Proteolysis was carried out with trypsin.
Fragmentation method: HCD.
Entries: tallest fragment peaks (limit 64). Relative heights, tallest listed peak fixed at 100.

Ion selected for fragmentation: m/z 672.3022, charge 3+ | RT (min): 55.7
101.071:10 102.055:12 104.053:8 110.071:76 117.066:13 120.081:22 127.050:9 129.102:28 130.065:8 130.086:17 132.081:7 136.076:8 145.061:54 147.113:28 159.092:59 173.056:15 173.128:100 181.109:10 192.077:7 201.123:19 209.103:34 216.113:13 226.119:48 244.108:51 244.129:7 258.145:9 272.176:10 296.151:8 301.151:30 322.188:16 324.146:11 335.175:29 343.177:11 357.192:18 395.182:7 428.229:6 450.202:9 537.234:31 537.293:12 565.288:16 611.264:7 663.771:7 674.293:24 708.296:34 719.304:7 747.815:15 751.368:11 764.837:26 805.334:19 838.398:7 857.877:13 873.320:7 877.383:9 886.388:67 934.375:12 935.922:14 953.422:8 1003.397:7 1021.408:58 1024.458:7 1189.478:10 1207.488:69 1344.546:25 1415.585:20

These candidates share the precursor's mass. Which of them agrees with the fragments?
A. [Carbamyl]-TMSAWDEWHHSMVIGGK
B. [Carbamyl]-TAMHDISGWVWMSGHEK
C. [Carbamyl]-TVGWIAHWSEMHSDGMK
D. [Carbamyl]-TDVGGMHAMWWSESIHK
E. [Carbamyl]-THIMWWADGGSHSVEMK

Choice C ([Carbamyl]-TVGWIAHWSEMHSDGMK). Count of matched b and y ions: 3 for A, 3 for B, 19 for C, 3 for D and 3 for E.

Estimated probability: 0.90
Annotated peaks: 110.07 immonium H; 1207.49 y10; 886.39 y15(2+); 159.09 immonium W; 1021.41 y9; 145.06 b1; 244.11 internal-GW; 226.12 b2-H2O; 209.10 internal-AH; 708.30 y12(2+); 537.23 y5; 301.15 b3; 335.18 y3; 147.11 y1; 129.10 y1-H2O; 764.84 y13(2+); 1344.55 y11; 674.29 y6; 1415.59 y12; 805.33 y7; 357.19 internal-GWI; 130.09 y1-NH3; 322.19 internal-IAH; 173.06 internal-DG; 935.92 y16(2+); 857.88 y14(2+); 216.11 internal-GW-CO; 117.07 a1; 102.06 immonium E; 934.38 y8; 324.15 internal-HW; 343.18 internal-VGW; 181.11 internal-AH-CO; 1189.48 y10-H2O; 450.20 y4; 877.38 y15-H2O(2+); 104.05 immonium M; 296.15 internal-HW-CO; 395.18 internal-AHW; 663.77 y11-H2O(2+); 244.13 b2; 1003.40 y9-H2O; 428.23 internal-GWIA